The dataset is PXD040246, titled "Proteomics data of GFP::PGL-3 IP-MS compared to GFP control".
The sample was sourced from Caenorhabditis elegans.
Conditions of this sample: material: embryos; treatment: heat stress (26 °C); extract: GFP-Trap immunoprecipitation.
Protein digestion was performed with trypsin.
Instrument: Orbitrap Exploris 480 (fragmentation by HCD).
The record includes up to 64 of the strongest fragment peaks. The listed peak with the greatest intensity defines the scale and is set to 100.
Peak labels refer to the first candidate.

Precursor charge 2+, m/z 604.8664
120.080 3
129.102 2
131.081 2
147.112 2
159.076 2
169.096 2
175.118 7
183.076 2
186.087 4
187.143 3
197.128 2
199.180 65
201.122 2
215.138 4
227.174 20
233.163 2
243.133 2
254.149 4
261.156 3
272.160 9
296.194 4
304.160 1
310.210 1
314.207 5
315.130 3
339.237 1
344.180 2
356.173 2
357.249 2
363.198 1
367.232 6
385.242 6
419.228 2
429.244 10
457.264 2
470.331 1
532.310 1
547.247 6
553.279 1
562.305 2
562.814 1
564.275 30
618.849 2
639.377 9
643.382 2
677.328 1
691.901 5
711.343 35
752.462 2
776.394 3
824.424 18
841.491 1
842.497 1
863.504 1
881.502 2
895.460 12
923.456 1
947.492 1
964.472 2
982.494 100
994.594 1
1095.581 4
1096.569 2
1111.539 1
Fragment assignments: 129.102 -> y1-H2O; 147.112 -> y1; 187.143 -> a2; 197.128 -> b2-H2O; 215.138 -> b2; 261.156 -> y2; 310.210 -> b3-H2O; 429.244 -> y4; 457.264 -> b4; 639.377 -> y6; 752.462 -> y7; 863.504 -> y8-H2O; 881.502 -> y8; 994.594 -> y9
First choice: ITIEIPIPANK
Estimated confidence: 90%
Mods: none
Elemental formula: C56H97N13O16
Calculated mass: 1207.7176 Da
Taxon: Caenorhabditis elegans
Neutral mass: 1207.718 Da